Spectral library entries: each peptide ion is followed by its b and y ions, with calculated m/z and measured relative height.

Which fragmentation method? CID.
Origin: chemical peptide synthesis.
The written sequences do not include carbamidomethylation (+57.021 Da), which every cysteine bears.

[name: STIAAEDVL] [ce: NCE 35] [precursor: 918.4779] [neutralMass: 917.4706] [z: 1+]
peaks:
{444.245, 12} b5,
{546.277, 36} y5,
{573.288, 59} b6,
{617.314, 59} y6,
{688.315, 202} b7,
{730.398, 36} y7,
{787.383, 999} b8